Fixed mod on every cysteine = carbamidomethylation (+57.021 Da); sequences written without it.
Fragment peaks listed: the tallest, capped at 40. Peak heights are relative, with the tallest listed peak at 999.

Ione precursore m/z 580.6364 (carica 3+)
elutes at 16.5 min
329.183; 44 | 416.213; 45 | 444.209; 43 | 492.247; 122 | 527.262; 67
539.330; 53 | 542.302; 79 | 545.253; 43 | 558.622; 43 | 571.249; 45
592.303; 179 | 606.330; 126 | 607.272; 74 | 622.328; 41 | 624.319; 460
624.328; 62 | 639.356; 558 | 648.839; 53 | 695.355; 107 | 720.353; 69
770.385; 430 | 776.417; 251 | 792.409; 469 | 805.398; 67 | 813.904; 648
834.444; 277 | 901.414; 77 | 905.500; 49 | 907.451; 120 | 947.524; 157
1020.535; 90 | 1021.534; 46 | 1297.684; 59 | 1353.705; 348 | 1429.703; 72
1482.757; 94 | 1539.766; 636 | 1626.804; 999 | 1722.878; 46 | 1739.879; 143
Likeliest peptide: ISGEGLYIMHPGPVNR
Est. probability: 0.99
Not ruled out: none in contention
Molecular formula: C77H122N22O22S
Calculated mass: 1738.8825 Da
Matched intensity: 67%
Bond coverage: 11 of 15
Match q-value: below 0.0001
Protein match: Aspartate carbamoyltransferase catalytic subunit (pyrB, B2ULR3)
Residues: 254-269
What each peak is: 416.213 = a5 | 444.209 = b5 | 542.302 = y5 | 545.253 = int. YIMH | 592.303 = y10++ | 622.328 = y6-NH3 | 639.356 = y6 | 648.839 = y11++ | 720.353 = b7 | 770.385 = y14++ | 776.417 = y7 | 805.398 = y15-NH3++ | 813.904 = y15++ | 907.451 = y8 | 1020.535 = y9 | 1021.534 = y9 iso1 | 1353.705 = y12 | 1482.757 = y13 | 1539.766 = y14 | 1626.804 = y15 | 1739.879 = prec
Probably mixed in: HLNQLLDLPAPGGTHR, 3+, precursor 580.31. Ions: 527.262 = y5 | 606.330 = b5 | 624.319 = y6 | 695.355 = y7 | 792.409 = y8 | 834.444 = b7 | 947.524 = b8

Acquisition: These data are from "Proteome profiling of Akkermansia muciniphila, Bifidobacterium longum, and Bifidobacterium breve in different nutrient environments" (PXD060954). Sample species: Akkermansia muciniphila ATCC BAA-835. The digesting enzyme was trypsin. The spectra were recorded on timsTOF Pro.